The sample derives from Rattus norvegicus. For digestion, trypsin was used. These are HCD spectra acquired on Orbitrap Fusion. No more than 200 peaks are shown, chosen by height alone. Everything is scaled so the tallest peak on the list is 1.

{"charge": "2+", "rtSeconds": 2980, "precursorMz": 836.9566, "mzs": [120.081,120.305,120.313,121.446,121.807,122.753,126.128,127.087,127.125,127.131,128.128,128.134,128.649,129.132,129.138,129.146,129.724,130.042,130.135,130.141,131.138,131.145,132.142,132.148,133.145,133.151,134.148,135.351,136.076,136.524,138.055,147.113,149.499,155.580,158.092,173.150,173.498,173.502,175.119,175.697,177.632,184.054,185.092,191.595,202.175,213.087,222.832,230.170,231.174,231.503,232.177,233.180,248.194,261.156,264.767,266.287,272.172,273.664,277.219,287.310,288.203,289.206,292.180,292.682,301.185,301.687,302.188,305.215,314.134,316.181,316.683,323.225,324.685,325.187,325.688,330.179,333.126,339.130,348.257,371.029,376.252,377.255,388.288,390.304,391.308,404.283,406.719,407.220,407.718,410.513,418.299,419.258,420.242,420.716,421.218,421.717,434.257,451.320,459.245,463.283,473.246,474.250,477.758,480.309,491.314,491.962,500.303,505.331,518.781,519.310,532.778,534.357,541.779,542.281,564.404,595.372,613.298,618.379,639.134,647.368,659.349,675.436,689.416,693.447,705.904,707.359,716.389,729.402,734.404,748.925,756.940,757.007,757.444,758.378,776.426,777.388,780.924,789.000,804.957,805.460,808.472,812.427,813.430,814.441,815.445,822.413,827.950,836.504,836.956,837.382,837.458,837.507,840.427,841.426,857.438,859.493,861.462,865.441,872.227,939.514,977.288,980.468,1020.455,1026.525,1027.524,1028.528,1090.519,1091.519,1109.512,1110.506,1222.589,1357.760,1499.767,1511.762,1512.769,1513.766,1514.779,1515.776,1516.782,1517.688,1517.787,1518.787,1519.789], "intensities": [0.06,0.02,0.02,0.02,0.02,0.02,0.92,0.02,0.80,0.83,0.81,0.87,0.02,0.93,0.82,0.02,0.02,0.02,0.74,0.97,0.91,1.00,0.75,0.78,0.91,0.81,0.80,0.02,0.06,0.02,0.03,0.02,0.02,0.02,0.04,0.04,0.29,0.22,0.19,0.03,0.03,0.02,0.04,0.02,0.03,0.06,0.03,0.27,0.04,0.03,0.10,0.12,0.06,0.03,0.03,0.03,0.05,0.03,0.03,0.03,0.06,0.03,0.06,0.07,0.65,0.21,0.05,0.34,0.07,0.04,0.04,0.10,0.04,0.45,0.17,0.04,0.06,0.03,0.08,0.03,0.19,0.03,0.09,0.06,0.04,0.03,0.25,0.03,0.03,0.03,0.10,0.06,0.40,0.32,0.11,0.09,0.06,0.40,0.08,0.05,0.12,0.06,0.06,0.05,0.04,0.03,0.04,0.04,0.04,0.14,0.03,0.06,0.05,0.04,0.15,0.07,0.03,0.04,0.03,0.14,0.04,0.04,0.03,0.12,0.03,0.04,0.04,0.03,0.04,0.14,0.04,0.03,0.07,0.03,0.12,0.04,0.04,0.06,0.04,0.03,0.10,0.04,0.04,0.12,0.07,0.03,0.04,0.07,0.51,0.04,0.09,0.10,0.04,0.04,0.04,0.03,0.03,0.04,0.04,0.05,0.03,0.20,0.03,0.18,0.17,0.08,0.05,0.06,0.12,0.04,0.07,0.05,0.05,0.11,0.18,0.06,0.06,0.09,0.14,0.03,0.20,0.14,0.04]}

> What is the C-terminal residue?
K = lysine.

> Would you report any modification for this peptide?
Yes, modified as follows: a TMTpro tag on the N-terminus and a TMTpro tag on K9.

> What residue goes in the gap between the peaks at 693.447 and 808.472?
With a residue mass of 115.027, aspartate (D) matches the gap of 115.025.

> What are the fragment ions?
451.320 is y1 +K[+304.2071]; 564.404 is y2 +L; 693.447 is y3 +E; 808.472 is y4 +D; 939.514 is y5 +M; 420.242 is b1 +[+304.2071]-D; 519.310 is b2 +V; 647.368 is b3 +Q; 734.404 is b4 +S; 865.441 is b5 +M; 980.468 is b6 +D; 1109.512 is b7 +E; 1222.589 is b8 +L; 675.436 is y3-H2O; 716.389 is b4-H2O; 491.314 is a2; 827.950 is precursor-H2O^2+; 836.956 is precursor^2+; 305.215 is tag ion; 126.128 is tag reporter; 127.125 is tag reporter; 127.131 is tag reporter; 128.128 is tag reporter; 128.134 is tag reporter; 129.132 is tag reporter; 129.138 is tag reporter; 129.146 is tag reporter; 130.135 is tag reporter; 130.141 is tag reporter; 131.138 is tag reporter; 131.145 is tag reporter; 132.142 is tag reporter; 132.148 is tag reporter; 133.145 is tag reporter; 133.151 is tag reporter; 134.148 is tag reporter; 837.458 is precursor^2+ M+1; 1110.506 is b7 M+1

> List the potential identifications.
  [+304.2071]-DVQSMDELK[+304.2071] (firm, 99%)